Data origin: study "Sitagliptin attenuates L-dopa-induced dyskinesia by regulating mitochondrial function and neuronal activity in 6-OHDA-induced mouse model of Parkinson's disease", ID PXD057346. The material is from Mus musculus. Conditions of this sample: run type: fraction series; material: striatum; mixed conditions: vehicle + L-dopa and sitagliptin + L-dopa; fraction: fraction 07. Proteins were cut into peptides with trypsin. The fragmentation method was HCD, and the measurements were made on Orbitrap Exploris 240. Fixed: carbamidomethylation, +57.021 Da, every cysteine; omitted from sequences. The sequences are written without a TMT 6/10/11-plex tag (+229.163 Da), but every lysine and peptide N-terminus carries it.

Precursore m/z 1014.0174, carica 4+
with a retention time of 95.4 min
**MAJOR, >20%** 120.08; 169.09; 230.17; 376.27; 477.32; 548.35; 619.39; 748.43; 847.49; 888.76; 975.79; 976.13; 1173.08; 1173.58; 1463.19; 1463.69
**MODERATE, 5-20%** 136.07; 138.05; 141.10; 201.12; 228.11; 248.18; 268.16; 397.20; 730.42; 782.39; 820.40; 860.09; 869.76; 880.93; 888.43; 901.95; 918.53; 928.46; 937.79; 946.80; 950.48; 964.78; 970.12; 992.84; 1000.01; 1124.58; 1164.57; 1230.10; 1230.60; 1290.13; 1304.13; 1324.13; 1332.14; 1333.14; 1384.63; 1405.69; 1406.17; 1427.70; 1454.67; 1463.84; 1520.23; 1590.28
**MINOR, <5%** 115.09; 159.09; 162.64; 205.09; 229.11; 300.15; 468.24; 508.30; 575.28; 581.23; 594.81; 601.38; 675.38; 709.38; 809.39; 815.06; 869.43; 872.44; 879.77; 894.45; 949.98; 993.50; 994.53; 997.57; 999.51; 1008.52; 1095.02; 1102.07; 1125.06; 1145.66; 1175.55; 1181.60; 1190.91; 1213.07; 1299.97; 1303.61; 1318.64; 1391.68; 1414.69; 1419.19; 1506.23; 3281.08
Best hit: AAMRETWLSENQRLVSQDNFGFDLPAVEAATK
Match confidence: 99%
Competing matches: none close
Elemental formula: C173[13C]8H284N46[15N]2O55S
Calculated monoisotopic mass: 4052.0831 Da
Matched intensity: 66%
Bond coverage: 16 of 31
Protein match: Spectrin beta chain, non-erythrocytic 1 (Sptbn1, Q62261)
Protein positions: 431-462
Protein's organism: Mus musculus
Neutral mass: 4052.040 Da
Order not shown by the fragments: A1-W7, S9-R13, L14-D18, F22-D23
Ions assigned:
ion	m/z
y1	376.27
y2	477.32
y3	548.35
y4	619.39
y5	748.43
y6	847.49
y7	918.53
y8++	508.30
y25+++	993.50
b8++	594.81
b13++	901.95
b18++	1173.08
b18+++	782.39
b19++	1230.10
b19+++	820.40
b20+++	869.43
b21++	1332.14
b21+++	888.43
b23++	1463.19
b23+++	975.79
y4-H2O	601.38
y5-H2O	730.42
y8-H2O	997.57
b6-NH3	872.44
b14-NH3++	949.98
b15-NH3++	999.51
b18-NH3++	1164.57
b23-NH3++	1454.67
internal PA-CO	141.10
internal PA	169.09
internal LS	201.12
internal FG	205.09
internal DL	229.11
internal PAV	268.16
internal AVE	300.15
internal DLPA	397.20
internal PAVEA	468.24
immonium F	120.08
immonium W	159.09
intact tag	230.17
b20+++ iso1	869.76
b21+++ iso1	888.76
b14-NH3++ iso1	950.48
b15-NH3++ iso1	1000.01
b18++ iso1	1173.58
b19++ iso1	1230.60
b23++ iso1	1463.69